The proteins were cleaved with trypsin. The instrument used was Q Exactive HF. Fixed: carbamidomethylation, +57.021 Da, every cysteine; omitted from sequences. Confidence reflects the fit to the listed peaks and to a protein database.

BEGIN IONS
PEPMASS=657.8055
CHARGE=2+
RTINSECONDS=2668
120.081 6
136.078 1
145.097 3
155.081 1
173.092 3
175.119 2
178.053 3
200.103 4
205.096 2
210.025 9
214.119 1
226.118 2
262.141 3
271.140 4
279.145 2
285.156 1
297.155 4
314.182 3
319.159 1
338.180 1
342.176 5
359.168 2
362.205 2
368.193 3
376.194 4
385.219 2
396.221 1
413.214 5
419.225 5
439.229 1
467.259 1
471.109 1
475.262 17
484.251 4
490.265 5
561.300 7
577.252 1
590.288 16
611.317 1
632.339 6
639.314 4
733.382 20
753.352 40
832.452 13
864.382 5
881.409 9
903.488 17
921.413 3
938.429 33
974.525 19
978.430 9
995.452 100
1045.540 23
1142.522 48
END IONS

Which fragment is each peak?
175.119	y1 +R
376.194	y3 +NS
475.262	y4 +V
590.288	y5 +D
753.352	y6 +Y
881.409	y7 +Q
938.429	y8 +G
995.452	y9 +G
1142.522	y10 +F
173.092	b2 +TA
864.382	y7-17
978.430	y9-17
155.081	b2-18
359.168	b4-18
921.413	b9-18
145.097	a2
205.096	int. FG
214.119	int. VN
120.081	immonium F
136.078	immonium Y

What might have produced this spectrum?
  TAFGGQYDVNSR (confidence 99%)
Probable co-eluting peptide: GAAAAAAVTAAAGSAGK [z=2] - b3 200.103, b4 271.140, b5 342.176, y4 362.205, b6 413.214, y5 419.225, b7 484.251, y6 490.265, y7 561.300, y8 632.339, y9 733.382, y10 832.452, y11 903.488, y12 974.525